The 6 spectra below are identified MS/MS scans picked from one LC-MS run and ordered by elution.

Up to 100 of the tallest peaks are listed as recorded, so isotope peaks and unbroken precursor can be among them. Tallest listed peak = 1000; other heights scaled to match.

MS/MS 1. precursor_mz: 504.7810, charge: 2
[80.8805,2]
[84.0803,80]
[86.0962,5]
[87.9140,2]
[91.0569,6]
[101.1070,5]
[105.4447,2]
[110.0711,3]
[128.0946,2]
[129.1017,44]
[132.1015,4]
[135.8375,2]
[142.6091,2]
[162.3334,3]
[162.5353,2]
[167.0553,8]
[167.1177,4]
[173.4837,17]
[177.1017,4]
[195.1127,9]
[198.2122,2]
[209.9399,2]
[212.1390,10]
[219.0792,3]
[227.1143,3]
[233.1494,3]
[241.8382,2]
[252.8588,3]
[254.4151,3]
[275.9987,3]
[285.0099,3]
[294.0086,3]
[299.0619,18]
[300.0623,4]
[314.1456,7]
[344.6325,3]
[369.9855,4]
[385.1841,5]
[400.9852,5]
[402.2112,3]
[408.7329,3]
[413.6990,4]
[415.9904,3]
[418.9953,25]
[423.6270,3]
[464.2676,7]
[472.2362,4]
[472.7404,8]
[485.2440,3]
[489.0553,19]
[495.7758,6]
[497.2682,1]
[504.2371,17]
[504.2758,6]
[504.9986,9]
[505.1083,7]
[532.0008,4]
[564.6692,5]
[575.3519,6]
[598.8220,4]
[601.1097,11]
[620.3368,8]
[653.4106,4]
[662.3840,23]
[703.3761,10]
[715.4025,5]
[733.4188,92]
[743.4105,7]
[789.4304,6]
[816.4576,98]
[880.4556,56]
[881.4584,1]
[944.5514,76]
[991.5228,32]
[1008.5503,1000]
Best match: KM[Oxidation]ASSRVTL (90%)
Formula: C41H77N13O14S
Labelled peaks: K-NH3 immonium at 84.0803, L/I immonium at 86.0962, a1 at 101.1070, y1 at 132.1015, b2-CH4SO at 212.1390, y2 at 233.1494, p-H2O++ at 495.7758, y5 at 575.3519, y6 at 662.3840, y7-H2O at 715.4025, y7 at 733.4188, y8-CH4SO at 816.4576, y8 at 880.4556, y8 isotope at 881.4584, p at 1008.5503

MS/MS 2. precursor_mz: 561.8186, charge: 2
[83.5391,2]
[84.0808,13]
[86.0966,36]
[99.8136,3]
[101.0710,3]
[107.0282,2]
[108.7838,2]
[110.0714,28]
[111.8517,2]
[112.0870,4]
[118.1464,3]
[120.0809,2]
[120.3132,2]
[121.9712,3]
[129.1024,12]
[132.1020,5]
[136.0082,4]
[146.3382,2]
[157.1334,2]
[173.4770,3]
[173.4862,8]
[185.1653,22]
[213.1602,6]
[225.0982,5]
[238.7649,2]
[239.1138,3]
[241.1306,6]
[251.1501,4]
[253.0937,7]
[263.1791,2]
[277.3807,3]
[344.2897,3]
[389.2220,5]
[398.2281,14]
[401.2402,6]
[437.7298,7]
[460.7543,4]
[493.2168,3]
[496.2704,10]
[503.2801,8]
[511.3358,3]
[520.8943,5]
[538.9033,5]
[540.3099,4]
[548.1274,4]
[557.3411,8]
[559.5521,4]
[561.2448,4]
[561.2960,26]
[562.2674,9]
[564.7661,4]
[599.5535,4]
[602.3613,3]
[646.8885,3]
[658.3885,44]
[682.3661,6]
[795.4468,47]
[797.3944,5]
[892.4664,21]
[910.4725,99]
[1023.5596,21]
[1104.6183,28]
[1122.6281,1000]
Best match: VLDHTRPTAL (90%)
Formula: C49H83N15O15 | Source protein: Lysine-specific demethylase 4B (KDM4B, O94953) | Residues: 341-350
Labelled peaks: L/I immonium at 86.0966, H immonium at 110.0714, R-NH3 immonium at 112.0870, y1 at 132.1020, a2 at 185.1653, b2 at 213.1602, y7-H2O++ at 389.2220, y7++ at 398.2281, y4 at 401.2402, b8++ at 460.7543, b9++ at 496.2704, y9-H2O++ at 503.2801, y5-NH3 at 540.3099, y5 at 557.3411, y6 at 658.3885, y7 at 795.4468, y8-H2O at 892.4664, y8 at 910.4725, y9 at 1023.5596, p at 1122.6281

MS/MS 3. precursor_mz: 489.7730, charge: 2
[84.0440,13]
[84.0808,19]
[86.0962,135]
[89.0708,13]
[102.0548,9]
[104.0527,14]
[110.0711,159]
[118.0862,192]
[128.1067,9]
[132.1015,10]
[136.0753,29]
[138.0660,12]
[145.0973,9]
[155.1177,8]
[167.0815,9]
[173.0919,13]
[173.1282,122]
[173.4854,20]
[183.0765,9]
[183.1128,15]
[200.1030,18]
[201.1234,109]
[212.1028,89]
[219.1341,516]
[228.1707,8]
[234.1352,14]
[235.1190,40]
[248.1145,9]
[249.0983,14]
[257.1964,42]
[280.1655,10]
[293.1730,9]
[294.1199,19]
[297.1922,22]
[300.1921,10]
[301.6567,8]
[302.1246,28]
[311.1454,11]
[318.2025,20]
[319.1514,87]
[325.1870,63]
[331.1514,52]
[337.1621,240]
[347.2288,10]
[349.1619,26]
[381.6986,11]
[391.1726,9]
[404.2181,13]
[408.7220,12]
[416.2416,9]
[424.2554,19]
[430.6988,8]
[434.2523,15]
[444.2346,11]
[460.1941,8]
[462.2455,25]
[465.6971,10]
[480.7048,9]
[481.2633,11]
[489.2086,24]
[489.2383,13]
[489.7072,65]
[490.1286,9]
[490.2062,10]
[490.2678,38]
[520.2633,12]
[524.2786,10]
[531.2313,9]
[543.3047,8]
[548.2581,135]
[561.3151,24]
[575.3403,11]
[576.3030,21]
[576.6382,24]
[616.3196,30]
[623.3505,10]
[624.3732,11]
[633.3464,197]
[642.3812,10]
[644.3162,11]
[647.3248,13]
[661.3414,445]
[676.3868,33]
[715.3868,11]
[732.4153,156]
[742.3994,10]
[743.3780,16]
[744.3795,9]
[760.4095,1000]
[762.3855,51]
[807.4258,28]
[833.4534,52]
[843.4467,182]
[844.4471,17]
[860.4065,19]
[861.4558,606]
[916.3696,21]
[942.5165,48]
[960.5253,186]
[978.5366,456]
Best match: AQHPNIVTV (99%)
Formula: C43H71N13O13
Labelled peaks: Q-NH3 immonium at 84.0440, L/I immonium at 86.0962, H immonium at 110.0711, y1 at 118.0862, b2-NH3 at 183.0765, b2 at 200.1030, y2-H2O at 201.1234, int PN at 212.1028, y2 at 219.1341, int HP at 235.1190, y3-H2O at 300.1921, y3 at 318.2025, b3-H2O at 319.1514, int PNI at 325.1870, b3 at 337.1621, int HPN at 349.1619, int PNIV at 424.2554, int HPNI at 462.2455, p-NH3++ at 481.2633, a5 at 520.2633, b5-NH3 at 531.2313, b5 at 548.2581, y6-H2O at 624.3732, a6 at 633.3464, y6 at 642.3812, b6-NH3 at 644.3162, b6 at 661.3414, a7 at 732.4153, b7-H2O at 742.3994, b7-NH3 at 743.3780, b7-NH3 isotope at 744.3795, b7 at 760.4095, b8-H2O at 843.4467, b8-H2O isotope at 844.4471, b8 at 861.4558, p at 978.5366
Looks chimeric with: ATMTEVKSL, charge 2, m/z 490.26; its peaks: y1 at 132.1015, b2 at 173.0919, y3 at 347.2288, y5 at 575.3403, y6 at 676.3868, y7 at 807.4258

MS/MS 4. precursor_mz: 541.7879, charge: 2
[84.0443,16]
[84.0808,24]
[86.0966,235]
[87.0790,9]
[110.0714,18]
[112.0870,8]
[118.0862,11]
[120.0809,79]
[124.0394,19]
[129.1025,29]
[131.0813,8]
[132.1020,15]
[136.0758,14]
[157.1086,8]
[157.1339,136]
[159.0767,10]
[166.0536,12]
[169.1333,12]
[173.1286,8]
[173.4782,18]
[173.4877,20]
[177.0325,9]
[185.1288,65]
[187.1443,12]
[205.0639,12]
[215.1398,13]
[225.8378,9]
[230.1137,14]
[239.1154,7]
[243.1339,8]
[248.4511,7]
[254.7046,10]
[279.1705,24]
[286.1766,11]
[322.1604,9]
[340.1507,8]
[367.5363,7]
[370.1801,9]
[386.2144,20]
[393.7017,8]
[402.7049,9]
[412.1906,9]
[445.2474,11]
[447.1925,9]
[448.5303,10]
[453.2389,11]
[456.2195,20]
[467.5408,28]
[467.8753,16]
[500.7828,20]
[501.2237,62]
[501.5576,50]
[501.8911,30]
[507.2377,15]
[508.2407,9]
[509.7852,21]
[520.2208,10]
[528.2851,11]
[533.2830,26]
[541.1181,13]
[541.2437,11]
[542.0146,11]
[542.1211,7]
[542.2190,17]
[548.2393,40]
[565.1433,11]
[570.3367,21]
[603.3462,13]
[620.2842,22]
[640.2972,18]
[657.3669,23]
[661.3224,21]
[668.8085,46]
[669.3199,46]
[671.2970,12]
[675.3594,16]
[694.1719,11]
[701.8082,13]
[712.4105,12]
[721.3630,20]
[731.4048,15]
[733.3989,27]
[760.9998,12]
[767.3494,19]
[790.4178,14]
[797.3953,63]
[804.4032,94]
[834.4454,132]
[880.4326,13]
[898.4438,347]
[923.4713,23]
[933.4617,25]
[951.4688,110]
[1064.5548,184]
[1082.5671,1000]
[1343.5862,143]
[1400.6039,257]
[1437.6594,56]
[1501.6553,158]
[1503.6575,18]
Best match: ALTQRSM[Oxidation]FL (99%)
Formula: C47H79N13O14S | Source protein: Unconventional myosin-X (MYO10, Q9HD67) | Residues: 372-380
Labelled peaks: Q-NH3 immonium at 84.0443, L/I immonium at 86.0966, R-NH3 immonium at 112.0870, F immonium at 120.0809, y1 at 132.1020, a2 at 157.1339, b2 at 185.1288, y2 at 279.1705, b3 at 286.1766, int TQR at 386.2144, b7-H2O++ at 393.7017, b7++ at 402.7049, p-CH4SO++ at 509.7852, b5 at 570.3367, b6 at 657.3669, y6-CH4SO at 733.3989, y6 at 797.3953, b7 at 804.4032, y7-CH4SO at 834.4454, y7-H2O at 880.4326, y7 at 898.4438, a8 at 923.4713, b8-H2O at 933.4617, b8 at 951.4688, p at 1082.5671

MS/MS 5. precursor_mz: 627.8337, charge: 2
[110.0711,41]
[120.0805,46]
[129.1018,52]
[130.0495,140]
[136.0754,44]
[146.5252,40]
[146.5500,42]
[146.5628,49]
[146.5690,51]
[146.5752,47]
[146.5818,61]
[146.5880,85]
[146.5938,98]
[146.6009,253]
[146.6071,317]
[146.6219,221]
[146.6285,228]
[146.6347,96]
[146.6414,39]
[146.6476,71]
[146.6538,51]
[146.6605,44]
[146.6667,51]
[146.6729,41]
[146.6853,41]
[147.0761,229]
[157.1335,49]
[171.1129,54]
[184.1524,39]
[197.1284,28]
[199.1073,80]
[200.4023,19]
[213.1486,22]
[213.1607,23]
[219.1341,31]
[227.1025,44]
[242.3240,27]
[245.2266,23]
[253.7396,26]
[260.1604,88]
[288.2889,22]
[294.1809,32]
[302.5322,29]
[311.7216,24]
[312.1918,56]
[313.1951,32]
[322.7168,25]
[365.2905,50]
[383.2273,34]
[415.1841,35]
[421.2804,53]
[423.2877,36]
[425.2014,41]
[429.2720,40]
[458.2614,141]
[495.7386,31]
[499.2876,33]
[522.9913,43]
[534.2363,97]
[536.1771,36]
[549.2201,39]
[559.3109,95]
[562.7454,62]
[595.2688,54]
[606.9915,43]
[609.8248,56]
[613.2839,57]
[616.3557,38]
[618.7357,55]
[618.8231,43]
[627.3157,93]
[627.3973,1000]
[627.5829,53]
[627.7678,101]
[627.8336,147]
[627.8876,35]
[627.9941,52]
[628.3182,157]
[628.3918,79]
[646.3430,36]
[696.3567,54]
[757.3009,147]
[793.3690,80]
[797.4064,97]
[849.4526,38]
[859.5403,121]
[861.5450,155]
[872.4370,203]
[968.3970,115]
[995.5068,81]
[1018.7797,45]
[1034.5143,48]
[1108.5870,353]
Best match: ALPTPESTPTLQ (99%)
Formula: C55H91N13O20 | Source protein: Semaphorin-6A (SEMA6A, Q9H2E6) | Residues: 754-765
Labelled peaks: y1-NH3 at 130.0495, y1 at 147.0761, a2 at 157.1335, y2 at 260.1604, int LPT-H2O at 294.1809, int LPT at 312.1918, b4 at 383.2273, int TPES at 415.1841, int PTPE at 425.2014, y4 at 458.2614, y5 at 559.3109, int PTPEST at 613.2839, p-H2O++ at 618.8231, p++ at 627.8336, y6 at 646.3430, b7 at 696.3567, b8 at 797.4064, y8 at 872.4370, b10 at 995.5068, b11 at 1108.5870

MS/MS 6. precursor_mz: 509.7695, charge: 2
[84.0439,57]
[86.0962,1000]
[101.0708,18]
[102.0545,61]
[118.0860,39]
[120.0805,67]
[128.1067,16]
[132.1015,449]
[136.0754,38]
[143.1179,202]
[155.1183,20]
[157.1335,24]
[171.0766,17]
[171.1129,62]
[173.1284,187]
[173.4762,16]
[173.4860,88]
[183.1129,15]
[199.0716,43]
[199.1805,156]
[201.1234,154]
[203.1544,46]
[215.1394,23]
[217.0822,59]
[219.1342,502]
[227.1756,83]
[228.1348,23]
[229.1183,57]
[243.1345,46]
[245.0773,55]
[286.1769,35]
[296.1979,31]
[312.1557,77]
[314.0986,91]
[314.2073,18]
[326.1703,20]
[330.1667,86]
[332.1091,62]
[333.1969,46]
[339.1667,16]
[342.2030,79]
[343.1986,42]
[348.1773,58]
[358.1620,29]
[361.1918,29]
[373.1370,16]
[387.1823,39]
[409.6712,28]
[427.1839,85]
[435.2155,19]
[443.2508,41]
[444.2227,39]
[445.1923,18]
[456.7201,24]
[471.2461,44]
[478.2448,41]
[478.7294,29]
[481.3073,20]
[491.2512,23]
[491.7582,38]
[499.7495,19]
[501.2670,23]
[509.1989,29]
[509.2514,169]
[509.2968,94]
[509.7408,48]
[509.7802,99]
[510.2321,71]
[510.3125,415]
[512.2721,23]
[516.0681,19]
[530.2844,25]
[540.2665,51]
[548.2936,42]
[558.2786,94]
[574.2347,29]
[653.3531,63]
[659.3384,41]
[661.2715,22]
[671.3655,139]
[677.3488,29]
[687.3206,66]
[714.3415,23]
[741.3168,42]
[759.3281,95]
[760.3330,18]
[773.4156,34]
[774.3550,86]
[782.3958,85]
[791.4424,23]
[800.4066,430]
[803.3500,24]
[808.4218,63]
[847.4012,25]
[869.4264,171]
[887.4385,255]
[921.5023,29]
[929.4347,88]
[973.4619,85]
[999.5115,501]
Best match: LLDESLESL (99%)
Formula: C44H75N9O18 | Source protein: Ubiquitin conjugation factor E4 B (UBE4B, O95155) | Residues: 1037-1045
Labelled peaks: E-H2O immonium at 84.0439, L/I immonium at 86.0962, E immonium at 102.0545, y1 at 132.1015, int ES-H2O at 199.0716, a2 at 199.1805, y2-H2O at 201.1234, int LE-CO at 215.1394, int ES at 217.0822, y2 at 219.1342, b2 at 227.1756, int LD at 229.1183, int LE at 243.1345, int DE at 245.0773, int DES-H2O at 314.0986, a3 at 314.2073, y3-H2O at 330.1667, int DES at 332.1091, b3 at 342.2030, y3 at 348.1773, int LDE at 358.1620, y4-H2O at 443.2508, int LDES at 445.1923, b4 at 471.2461, y5-H2O at 530.2844, b5-H2O at 540.2665, y5 at 548.2936, b5 at 558.2786, b6-H2O at 653.3531, b6 at 671.3655, y7-H2O at 774.3550, b7-H2O at 782.3958, b7 at 800.4066, b8-H2O at 869.4264, b8 at 887.4385

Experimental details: Species sampled: Homo sapiens. Recorded for this sample: run type: fraction series; strain: SK-N-MC expressing HLA-A*02:01; material: cells; health: Ewing sarcoma; treatment: untreated; extract: HLA class I peptides (bb7.2 immunoprecipitation); fraction: 5. A protease was not used on the sample before the peptides were measured. Mass spectrometer: Orbitrap Fusion.